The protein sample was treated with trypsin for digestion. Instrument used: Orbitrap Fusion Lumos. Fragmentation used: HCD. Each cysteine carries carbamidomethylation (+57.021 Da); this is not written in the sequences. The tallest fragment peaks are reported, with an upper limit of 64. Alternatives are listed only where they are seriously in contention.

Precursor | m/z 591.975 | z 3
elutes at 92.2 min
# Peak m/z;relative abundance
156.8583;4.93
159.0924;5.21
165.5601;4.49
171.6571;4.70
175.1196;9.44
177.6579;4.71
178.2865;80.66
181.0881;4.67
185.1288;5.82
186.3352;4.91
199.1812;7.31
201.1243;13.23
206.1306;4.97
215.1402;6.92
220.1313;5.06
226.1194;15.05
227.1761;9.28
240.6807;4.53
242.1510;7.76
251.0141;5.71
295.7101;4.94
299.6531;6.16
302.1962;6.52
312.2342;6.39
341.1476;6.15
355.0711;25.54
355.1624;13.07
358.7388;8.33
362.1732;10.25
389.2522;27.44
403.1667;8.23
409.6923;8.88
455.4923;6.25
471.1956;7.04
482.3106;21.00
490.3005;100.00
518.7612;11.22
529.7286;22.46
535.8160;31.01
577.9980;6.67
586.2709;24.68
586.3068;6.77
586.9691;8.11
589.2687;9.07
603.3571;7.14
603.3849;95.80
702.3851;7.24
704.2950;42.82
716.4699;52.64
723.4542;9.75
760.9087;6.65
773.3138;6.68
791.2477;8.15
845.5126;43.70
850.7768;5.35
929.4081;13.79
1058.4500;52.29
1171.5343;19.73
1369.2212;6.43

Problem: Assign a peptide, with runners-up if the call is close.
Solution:
- VGMDSVDPQELITTLR (prob. 99%)

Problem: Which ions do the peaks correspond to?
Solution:
ion	m/z
y1+	175.1196
y3+	389.2522
y4+	490.3005
y5+	603.3849
y5++	302.1962
y6+	716.4699
y6++	358.7388
y7+	845.5126
y9++	535.8160
b4+	403.1667
b6+	589.2687
b7+	704.2950
b9+	929.4081
b10+	1058.4500
b11+	1171.5343
internal-LI-CO	199.1812
internal-IT	215.1402
internal-PQ	226.1194
internal-LI	227.1761
internal-DPQ	341.1476
internal-PQE	355.1624

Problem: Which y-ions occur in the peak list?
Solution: y1, y3, y4, y5, y6, y7 and y9.

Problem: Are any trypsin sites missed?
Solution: Count: 0.